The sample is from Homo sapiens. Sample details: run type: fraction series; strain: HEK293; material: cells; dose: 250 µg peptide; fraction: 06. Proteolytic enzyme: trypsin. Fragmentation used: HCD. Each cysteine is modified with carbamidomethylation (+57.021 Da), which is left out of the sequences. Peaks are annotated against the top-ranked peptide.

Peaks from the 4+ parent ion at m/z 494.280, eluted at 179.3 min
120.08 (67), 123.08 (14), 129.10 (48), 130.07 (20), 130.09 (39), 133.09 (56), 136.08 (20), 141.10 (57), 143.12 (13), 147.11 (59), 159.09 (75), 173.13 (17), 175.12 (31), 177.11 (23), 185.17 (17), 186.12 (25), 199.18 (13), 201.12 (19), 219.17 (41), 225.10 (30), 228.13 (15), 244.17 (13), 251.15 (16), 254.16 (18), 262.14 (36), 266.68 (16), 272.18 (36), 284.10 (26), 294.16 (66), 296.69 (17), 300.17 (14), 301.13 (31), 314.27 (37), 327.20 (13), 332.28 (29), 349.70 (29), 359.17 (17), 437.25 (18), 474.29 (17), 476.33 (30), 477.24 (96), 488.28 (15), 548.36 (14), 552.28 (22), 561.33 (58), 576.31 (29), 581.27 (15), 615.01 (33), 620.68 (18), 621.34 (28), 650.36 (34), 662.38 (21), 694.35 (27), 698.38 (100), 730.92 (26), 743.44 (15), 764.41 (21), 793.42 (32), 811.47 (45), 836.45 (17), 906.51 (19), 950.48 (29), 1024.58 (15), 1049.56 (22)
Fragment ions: 147.11: y1, 262.14: y2, 474.29: y4, 561.33: y5, 698.38: y6, 349.70: y6²⁺, 811.47: y7, 1024.58: y9, 662.38: y12²⁺, 730.92: y13²⁺, 620.68: y16³⁺, 300.17: b2, 129.10: y1-H2O, 130.09: y1-NH3, 272.18: a2, 327.20: internal VLN, 437.25: internal HSVL, 159.09: imm W
Peptide candidates:
1. IWNVHSVLNVLHSLVDK via the M+1 peak, probability 90%
Elemental formula: C91H145N25O24
Calculated monoisotopic mass: 1972.0894 Da
Matched intensity: 35%
Neutral mass: 1973.091 Da (M+1 peak)